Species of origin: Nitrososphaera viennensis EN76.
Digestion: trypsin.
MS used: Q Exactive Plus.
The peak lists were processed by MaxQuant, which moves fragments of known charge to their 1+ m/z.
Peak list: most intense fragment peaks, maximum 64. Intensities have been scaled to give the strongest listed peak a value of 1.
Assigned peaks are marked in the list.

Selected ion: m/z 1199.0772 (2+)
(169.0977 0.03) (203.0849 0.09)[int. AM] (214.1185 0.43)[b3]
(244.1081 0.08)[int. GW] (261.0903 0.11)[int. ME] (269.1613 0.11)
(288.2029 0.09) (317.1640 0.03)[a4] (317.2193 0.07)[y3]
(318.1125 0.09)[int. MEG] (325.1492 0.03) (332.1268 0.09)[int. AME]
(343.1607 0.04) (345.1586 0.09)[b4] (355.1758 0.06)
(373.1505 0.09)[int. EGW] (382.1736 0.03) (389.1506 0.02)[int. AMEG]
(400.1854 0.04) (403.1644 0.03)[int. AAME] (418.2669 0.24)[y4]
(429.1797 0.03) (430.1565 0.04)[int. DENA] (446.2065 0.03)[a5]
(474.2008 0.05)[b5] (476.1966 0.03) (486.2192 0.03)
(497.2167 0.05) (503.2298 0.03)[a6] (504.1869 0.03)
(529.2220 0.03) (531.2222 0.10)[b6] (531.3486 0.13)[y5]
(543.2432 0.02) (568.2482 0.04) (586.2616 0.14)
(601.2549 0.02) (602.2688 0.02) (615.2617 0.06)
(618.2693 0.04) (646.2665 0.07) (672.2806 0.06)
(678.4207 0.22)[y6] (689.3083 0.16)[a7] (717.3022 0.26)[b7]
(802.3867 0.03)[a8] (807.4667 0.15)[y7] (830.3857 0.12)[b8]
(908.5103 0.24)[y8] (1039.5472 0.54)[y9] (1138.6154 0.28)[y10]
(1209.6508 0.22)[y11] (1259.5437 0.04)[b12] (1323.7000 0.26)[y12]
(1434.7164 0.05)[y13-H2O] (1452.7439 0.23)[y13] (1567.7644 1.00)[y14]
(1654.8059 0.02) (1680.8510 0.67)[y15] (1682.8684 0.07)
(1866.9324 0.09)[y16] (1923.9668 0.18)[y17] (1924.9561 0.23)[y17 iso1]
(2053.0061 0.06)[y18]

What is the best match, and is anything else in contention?
- AAAMEGWIDENAVMTEFLTGIK: 99%

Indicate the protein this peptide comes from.
Delta-aminolevulinic acid dehydratase (hemB21, A0A060HM47), residues 293 to 314.

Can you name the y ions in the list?
y3, y4, y5, y6, y7, y8, y9, y10, y11, y12, y13, y14, y15, y16, y17 and y18.